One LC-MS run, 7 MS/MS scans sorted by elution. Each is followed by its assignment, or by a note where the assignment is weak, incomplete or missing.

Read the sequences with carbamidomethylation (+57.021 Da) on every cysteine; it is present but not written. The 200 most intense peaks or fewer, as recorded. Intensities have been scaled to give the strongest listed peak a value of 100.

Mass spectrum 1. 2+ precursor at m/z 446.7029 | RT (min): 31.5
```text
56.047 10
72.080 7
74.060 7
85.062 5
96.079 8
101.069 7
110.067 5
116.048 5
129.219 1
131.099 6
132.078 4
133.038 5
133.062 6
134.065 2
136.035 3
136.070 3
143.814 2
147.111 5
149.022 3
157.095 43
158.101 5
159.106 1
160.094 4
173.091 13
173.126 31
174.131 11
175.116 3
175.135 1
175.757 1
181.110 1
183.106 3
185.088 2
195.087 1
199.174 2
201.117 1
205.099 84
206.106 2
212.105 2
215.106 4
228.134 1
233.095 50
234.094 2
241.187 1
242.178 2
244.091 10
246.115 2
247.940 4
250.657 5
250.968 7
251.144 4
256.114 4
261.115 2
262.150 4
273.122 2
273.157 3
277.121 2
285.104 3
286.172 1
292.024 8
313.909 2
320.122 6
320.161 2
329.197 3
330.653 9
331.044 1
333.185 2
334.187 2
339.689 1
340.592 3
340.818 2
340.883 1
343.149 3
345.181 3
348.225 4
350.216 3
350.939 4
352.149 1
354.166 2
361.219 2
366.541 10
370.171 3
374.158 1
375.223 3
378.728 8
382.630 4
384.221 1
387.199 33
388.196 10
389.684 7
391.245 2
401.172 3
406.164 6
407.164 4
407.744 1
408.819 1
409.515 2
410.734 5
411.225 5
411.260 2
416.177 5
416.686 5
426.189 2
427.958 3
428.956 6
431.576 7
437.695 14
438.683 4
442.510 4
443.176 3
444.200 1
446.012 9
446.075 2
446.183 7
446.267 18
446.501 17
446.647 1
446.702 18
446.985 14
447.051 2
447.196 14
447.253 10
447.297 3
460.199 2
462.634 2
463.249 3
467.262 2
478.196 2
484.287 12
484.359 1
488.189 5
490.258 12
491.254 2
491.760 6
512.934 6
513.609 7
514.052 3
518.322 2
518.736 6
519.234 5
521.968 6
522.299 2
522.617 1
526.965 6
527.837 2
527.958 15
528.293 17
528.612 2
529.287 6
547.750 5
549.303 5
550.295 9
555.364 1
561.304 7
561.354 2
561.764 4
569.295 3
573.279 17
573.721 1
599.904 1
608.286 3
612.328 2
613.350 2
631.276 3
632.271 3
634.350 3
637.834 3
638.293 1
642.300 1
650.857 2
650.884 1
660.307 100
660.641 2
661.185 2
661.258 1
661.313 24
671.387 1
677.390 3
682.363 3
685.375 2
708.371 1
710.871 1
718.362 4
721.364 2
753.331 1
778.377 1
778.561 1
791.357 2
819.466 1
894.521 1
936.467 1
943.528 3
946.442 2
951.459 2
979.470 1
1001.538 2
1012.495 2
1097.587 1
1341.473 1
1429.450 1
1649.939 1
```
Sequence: TMSWPDR [90%]
Mass error: +0.4 ppm
Cleavages seen: 5 of 6
Observed mass: 891.391 Da
Order not fixed by the main ion series: P5-D6
What each peak is: 74.060 is a1, 175.116 is y1, 205.099 is a2, 233.095 is b2, 273.122 is y2-NH3, 320.122 is b3, 330.653 is y5++, 370.171 is y3-NH3, 387.199 is y3, 437.695 is precursor-H2O++, 446.702 is precursor++, 488.189 is b4-H2O, 573.279 is y4, 642.300 is y5-H2O, 660.307 is y5, 791.357 is y6

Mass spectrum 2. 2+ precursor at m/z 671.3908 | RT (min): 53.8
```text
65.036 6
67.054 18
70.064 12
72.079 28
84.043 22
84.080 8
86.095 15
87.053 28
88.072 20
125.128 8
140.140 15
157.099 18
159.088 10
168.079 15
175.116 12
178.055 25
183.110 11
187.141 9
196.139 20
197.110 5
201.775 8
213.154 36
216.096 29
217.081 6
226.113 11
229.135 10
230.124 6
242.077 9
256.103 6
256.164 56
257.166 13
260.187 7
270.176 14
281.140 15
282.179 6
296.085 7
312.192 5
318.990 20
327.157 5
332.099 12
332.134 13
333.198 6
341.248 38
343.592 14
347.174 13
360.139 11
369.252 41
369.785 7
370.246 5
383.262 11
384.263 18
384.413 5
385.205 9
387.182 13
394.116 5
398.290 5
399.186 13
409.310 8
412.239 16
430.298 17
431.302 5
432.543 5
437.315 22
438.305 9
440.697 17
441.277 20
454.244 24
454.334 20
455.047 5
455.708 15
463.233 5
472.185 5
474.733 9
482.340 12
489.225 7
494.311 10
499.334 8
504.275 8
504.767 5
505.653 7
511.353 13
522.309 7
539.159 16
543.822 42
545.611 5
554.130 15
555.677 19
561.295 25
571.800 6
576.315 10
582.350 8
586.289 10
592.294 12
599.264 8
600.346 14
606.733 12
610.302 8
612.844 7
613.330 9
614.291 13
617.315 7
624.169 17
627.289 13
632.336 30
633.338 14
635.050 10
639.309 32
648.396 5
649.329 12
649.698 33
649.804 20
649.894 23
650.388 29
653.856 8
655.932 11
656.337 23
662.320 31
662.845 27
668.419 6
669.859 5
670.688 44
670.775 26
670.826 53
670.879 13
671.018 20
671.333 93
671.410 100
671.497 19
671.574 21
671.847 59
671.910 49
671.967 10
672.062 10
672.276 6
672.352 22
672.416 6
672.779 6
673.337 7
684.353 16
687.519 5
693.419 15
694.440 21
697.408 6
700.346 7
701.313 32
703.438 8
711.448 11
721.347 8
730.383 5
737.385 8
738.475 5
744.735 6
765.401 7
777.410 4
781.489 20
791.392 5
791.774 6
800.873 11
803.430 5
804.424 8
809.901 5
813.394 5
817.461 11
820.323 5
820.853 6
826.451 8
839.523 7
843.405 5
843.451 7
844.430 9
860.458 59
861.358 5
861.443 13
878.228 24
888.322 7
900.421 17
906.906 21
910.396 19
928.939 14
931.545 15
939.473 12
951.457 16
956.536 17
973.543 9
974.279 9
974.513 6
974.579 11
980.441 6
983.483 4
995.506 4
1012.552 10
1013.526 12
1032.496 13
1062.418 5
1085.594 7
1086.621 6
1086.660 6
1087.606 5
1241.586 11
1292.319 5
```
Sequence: VGVLIGK(+43.01)AGDTIR [90%]
Mass error: -7.9 ppm
Cleavages seen: 9 of 12
Observed mass: 1340.767 Da
Order not fixed by the main ion series: V1-G2, D10-I12
What each peak is: 72.079 is V immonium, 86.095 is L/I immonium, 157.099 is b2, 175.116 is y1, 256.164 is b3, 257.166 is b3 iso1, 369.252 is b4, 383.262 is int. GVLI, 482.340 is b5, 504.275 is y4, 543.822 is y10++, 561.295 is y5, 632.336 is y6, 633.338 is y6 iso1, 693.419 is b7-NH3, 781.489 is b8, 803.430 is y7, 860.458 is y8, 973.543 is y9, 1086.621 is y10

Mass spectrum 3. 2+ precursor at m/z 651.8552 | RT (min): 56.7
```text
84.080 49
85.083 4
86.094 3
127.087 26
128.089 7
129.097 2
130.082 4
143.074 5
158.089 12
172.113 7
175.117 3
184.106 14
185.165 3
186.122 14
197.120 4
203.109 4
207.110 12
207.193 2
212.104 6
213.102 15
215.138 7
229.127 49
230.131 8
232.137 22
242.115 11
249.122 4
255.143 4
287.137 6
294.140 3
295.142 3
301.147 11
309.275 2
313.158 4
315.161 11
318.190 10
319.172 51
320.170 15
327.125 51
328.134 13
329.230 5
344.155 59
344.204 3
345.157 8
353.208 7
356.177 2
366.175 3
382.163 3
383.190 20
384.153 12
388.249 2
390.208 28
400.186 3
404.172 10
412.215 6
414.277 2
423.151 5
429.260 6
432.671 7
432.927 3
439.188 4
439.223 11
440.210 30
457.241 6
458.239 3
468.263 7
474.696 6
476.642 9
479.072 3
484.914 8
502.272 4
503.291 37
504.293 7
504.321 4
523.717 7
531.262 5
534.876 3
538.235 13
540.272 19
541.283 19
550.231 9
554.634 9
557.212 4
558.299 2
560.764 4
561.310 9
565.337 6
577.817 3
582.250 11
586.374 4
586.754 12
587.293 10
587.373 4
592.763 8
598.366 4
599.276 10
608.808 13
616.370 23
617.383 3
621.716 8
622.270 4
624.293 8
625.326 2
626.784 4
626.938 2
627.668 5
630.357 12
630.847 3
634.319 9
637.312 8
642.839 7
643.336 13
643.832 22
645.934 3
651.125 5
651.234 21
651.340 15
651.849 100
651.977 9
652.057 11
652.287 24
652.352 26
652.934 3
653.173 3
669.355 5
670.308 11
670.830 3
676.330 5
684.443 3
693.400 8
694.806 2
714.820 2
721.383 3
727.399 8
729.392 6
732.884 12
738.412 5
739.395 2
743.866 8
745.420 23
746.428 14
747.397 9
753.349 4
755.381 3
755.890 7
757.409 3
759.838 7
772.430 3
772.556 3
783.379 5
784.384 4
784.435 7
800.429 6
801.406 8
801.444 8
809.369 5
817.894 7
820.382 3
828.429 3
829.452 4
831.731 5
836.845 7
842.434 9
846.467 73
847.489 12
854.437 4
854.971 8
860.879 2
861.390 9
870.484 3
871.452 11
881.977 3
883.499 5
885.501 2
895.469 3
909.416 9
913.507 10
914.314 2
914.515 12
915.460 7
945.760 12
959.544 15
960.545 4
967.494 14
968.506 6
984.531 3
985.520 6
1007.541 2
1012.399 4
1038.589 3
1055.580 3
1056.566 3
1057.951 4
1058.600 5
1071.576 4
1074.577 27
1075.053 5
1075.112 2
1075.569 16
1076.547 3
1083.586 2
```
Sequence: GK(+43.01)DITELIASGR [85%]; else (+43.01)-GKDITELIASGR [5%]
The fragments leave the site open.
Mass error: +1.5 ppm
Cleavages seen: 10 of 11
Observed mass: 1301.696 Da
Order not fixed by the main ion series: G1-K2
What each peak is for the leading candidate: 86.094 is L/I immonium, 158.089 is y1-NH3, 175.117 is y1, 212.104 is b2-NH3, 215.138 is int. IT, 229.127 is b2, 230.131 is b2 iso1, 232.137 is y2, 319.172 is y3, 327.125 is b3-NH3, 344.155 is b3, 345.157 is b3 iso1, 390.208 is y4, 439.223 is b4-H2O, 440.210 is b4-NH3, 457.241 is b4, 458.239 is b4 iso1, 503.291 is y5, 504.293 is y5 iso1, 540.272 is b5-H2O, 598.366 is y6-H2O, 616.370 is y6, 642.839 is precursor-H2O++, 643.336 is precursor-NH3++, 651.849 is precursor++, 670.308 is b6-NH3, 727.399 is y7-H2O, 745.420 is y7, 746.428 is y7 iso1, 783.379 is b7-NH3, 784.384 is b7-NH3 iso1, 829.452 is y8-NH3, 846.467 is y8, 885.501 is a8, 895.469 is b8-H2O, 913.507 is b8, 914.515 is b8 iso1, 959.544 is y9, 960.545 is y9 iso1, 967.494 is b9-NH3, 984.531 is b9, 1056.566 is y10-H2O, 1071.576 is b10, 1074.577 is y10

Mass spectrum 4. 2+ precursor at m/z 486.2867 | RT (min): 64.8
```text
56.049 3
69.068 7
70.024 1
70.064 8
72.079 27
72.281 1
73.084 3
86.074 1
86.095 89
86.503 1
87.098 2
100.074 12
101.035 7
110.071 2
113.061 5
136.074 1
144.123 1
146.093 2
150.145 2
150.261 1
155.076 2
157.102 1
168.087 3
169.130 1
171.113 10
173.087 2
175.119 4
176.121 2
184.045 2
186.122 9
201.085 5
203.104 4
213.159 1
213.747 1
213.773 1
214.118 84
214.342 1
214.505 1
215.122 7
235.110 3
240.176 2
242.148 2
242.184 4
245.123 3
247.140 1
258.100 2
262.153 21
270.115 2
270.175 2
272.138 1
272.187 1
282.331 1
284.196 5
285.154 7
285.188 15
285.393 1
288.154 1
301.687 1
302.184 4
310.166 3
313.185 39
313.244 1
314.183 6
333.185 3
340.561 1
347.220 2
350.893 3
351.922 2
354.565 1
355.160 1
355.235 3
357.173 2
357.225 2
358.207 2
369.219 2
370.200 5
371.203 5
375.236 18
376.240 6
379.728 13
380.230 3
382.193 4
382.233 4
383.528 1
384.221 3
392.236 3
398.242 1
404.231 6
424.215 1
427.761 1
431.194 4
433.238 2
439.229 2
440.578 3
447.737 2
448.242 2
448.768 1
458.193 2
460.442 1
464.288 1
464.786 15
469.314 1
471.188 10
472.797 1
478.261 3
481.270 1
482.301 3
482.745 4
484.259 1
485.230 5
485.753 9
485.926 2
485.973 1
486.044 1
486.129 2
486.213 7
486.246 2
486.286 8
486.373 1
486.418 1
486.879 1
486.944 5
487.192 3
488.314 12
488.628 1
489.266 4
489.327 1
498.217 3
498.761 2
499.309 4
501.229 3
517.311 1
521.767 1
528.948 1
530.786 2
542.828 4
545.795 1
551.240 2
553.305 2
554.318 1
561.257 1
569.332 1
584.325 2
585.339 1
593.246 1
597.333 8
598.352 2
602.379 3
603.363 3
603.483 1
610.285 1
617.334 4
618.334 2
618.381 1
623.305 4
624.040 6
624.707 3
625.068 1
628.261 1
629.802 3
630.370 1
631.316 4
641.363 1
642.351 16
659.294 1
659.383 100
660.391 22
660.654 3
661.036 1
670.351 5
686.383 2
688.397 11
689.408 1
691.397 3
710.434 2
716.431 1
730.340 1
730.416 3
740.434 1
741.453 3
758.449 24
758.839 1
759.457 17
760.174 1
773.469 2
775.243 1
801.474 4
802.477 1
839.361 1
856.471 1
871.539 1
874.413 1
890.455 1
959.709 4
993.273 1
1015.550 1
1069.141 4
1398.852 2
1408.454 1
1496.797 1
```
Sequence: (+43.01)-GLVGNIISR [90%]
Mass error: +2.9 ppm
Cleavages seen: 8 of 8
Observed mass: 970.559 Da
Order not fixed by the main ion series: none
What each peak is: 72.079 is V immonium, 73.084 is V immonium iso1, 86.095 is L/I immonium, 87.098 is L/I immonium iso1, 101.035 is b1, 175.119 is y1, 186.122 is a2, 213.159 is int. LV, 214.118 is b2, 215.122 is b2 iso1, 245.123 is y2-NH3, 262.153 is y2, 285.154 is int. GNI, 285.188 is a3, 301.687 is y5++, 313.185 is b3, 357.225 is y3-H2O, 358.207 is y3-NH3, 375.236 is y3, 376.240 is y3 iso1, 379.728 is y7++, 380.230 is y7++ iso1, 384.221 is int. LVGN, 427.761 is y8-NH3++, 484.259 is b5, 486.286 is precursor++, 488.314 is y4, 585.339 is y5-NH3, 597.333 is b6, 641.363 is y6-H2O, 642.351 is y6-NH3, 659.383 is y6, 660.391 is y6 iso1, 740.434 is y7-H2O, 758.449 is y7, 759.457 is y7 iso1, 871.539 is y8

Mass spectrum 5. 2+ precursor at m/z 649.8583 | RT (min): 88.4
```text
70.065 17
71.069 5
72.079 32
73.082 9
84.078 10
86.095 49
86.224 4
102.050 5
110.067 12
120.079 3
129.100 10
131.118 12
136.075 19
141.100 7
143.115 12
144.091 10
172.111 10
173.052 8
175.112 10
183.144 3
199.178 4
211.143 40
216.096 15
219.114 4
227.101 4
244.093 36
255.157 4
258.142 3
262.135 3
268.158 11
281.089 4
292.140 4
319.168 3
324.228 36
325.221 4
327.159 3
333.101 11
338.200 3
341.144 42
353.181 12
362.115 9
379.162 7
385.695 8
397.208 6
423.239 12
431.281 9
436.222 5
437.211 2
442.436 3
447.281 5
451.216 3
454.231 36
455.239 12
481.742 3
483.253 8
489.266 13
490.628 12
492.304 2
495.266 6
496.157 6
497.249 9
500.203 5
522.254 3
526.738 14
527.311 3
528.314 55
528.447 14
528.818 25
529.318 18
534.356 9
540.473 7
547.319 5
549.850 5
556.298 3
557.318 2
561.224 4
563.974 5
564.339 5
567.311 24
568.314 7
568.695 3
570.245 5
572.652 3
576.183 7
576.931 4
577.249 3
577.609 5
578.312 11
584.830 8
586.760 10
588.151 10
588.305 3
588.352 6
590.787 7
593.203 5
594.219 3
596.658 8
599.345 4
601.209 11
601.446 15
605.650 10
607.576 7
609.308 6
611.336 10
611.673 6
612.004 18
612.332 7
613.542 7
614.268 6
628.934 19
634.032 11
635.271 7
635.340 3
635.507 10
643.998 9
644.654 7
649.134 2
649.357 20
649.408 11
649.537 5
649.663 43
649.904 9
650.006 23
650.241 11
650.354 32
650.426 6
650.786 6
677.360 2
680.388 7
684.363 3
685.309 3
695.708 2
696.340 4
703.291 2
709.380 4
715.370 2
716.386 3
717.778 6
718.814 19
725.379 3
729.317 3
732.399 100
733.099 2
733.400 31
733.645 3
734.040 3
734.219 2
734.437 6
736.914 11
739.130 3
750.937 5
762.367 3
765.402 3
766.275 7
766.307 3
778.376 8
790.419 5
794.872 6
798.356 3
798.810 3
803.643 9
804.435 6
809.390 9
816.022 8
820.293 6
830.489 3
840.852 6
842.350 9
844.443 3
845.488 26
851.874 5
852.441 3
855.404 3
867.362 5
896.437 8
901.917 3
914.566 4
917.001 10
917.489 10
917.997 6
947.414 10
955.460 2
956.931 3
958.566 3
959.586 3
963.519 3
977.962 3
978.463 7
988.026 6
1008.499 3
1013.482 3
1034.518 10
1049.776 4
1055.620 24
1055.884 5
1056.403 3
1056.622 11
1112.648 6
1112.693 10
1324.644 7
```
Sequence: (+27.99)-SGAPLIPLAEFR [25%]; else none of these [75%]
Observed mass: 1297.702 Da
What each peak is: 70.065 is P immonium, 86.095 is L/I immonium, 120.079 is F immonium, 173.052 is b2, 216.096 is a3, 244.093 is b3, 324.228 is int. PLI, 341.144 is b4, 436.222 is b5-H2O, 454.231 is b5, 455.239 is b5 iso1, 528.314 is y9++, 528.818 is y9++ iso1, 529.318 is y9++ iso2, 567.311 is b6, 568.314 is b6 iso1, 635.340 is y5, 715.370 is y6-NH3, 732.399 is y6, 733.400 is y6 iso1, 845.488 is y7, 958.566 is y8, 1055.620 is y9, 1056.622 is y9 iso1

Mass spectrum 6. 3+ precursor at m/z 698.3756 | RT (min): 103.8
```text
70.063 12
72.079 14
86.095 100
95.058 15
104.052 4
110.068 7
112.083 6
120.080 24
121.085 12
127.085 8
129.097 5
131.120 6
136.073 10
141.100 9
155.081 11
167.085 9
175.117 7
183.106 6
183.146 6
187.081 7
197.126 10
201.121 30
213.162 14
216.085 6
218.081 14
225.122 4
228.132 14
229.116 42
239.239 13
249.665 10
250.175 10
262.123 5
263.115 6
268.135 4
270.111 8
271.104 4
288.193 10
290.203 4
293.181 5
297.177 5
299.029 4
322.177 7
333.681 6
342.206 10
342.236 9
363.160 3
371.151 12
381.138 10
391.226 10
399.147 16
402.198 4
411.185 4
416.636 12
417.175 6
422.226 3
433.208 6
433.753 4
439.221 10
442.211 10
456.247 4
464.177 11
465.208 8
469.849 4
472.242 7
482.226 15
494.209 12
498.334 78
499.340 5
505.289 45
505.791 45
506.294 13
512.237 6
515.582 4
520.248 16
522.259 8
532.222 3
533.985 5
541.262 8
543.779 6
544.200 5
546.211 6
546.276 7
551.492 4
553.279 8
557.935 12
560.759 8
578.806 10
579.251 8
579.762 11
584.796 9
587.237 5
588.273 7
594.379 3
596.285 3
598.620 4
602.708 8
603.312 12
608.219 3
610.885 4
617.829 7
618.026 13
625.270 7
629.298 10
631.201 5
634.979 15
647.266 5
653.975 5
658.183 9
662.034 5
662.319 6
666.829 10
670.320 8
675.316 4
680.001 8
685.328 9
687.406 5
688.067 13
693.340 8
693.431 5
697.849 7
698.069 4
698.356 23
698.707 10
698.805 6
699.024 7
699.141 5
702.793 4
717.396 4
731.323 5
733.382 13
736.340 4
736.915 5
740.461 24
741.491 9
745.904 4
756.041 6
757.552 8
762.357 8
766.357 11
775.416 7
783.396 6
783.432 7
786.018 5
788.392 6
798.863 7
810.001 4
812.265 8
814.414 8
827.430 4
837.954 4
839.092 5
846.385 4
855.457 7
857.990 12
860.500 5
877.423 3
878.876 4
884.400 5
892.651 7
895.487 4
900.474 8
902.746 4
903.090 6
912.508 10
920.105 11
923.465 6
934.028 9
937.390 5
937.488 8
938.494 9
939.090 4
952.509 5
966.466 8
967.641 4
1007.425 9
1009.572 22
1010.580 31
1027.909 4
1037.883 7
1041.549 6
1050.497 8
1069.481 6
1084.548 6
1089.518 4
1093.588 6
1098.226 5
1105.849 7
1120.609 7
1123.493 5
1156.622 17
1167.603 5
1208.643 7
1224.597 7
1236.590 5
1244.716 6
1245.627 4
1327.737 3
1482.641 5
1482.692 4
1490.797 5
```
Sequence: DLLNFYK(+43.01)FPGDEIPIIR [90%]
Mass error: +2.7 ppm
Cleavages seen: 12 of 16
Observed mass: 2092.105 Da
Order not fixed by the main ion series: D1-L2, G10-D11, P14-I16
What each peak is: 70.063 is P immonium, 86.095 is L/I immonium, 120.080 is F immonium, 136.073 is Y immonium, 175.117 is y1, 201.121 is a2, 229.116 is b2, 342.206 is b3, 399.147 is int. PGDE, 417.175 is int. FPGD, 439.221 is b4-NH3, 456.247 is b4, 498.334 is y4, 499.340 is y4 iso1, 505.289 is y9++, 505.791 is y9++ iso1, 506.294 is y9++ iso2, 578.806 is y10++, 603.312 is b5, 740.461 is y6, 745.904 is y12++, 766.357 is b6, 895.487 is y8-NH3, 912.508 is y8, 937.488 is b7, 1009.572 is y9, 1084.548 is b8, 1156.622 is y10, 1327.737 is y11, 1482.692 is b12, 1490.797 is y12

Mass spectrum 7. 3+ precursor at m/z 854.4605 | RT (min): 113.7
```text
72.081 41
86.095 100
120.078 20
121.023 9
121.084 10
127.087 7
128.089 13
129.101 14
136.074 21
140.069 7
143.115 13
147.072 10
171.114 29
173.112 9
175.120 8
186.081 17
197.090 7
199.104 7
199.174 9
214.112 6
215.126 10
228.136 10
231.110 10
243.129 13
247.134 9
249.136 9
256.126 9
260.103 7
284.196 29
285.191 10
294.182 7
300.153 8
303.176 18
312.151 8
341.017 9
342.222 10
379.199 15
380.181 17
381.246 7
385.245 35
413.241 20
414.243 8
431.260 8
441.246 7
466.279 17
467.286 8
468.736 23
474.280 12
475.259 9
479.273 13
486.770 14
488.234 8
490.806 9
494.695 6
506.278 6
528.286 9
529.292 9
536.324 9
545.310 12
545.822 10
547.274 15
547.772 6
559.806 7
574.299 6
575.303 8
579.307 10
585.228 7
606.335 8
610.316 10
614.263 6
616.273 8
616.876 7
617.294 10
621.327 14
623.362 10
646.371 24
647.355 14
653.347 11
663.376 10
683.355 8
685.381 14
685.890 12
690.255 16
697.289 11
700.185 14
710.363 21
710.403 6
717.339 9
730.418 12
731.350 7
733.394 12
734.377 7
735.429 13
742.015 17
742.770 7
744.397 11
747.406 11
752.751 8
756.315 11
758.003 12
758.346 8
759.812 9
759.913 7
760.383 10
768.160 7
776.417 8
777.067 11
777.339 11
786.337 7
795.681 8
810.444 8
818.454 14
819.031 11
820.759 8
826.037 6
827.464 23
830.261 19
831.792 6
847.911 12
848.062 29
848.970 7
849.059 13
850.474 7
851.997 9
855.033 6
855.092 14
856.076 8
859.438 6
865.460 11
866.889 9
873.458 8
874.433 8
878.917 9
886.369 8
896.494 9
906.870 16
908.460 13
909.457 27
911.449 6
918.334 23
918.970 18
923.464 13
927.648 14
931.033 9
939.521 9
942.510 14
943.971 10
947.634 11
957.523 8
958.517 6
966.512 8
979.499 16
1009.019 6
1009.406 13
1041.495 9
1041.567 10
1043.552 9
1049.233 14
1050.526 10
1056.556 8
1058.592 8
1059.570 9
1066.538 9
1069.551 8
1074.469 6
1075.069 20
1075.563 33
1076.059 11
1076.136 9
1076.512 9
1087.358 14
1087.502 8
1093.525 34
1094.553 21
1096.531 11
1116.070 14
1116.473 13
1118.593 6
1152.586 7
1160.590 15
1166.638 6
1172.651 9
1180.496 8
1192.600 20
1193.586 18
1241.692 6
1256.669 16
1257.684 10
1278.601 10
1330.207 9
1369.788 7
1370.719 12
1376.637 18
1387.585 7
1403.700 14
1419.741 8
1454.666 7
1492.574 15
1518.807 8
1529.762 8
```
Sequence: GLIEPISSVFVNLVNADFTAK(+43.01)QR [90%]
Mass error: -2.1 ppm
Cleavages seen: 18 of 22
Observed mass: 2560.360 Da
Order not fixed by the main ion series: G1-L2, P5-I6, S8-V9, D17-F18
What each peak is: 72.081 is V immonium, 86.095 is L/I immonium, 120.078 is F immonium, 143.115 is a2, 171.114 is b2, 175.120 is y1, 284.196 is b3, 303.176 is y2, 385.245 is a4, 413.241 is b4, 414.243 is b4 iso1, 441.246 is int. NLVN, 474.280 is y3, 528.286 is y4-NH3, 545.310 is y4, 547.274 is y9++, 547.772 is y9++ iso1, 623.362 is b6, 646.371 is y5, 653.347 is y11++, 710.363 is y12++, 710.403 is b7, 759.913 is y13++, 776.417 is y6-NH3, 896.494 is b9, 908.460 is y7, 979.499 is y8, 1066.538 is y19-NH3++, 1075.069 is y19++, 1075.563 is y19++ iso1, 1076.059 is y19++ iso2, 1076.512 is y9-NH3, 1093.525 is y9, 1192.600 is y10, 1256.669 is b12, 1369.788 is b13, 1419.741 is y12, 1518.807 is y13

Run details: The sample under study is from Morus alba. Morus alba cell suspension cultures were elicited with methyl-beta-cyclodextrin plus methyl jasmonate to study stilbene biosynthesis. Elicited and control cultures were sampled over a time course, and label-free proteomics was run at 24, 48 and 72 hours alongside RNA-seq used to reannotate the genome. Sample details: material: suspension culture cells; extract: total protein, phenol extraction, tryptic digest. Enzyme: trypsin. Instrument: 6550 iFunnel Q-TOF LC/MS; fragmentation: CID.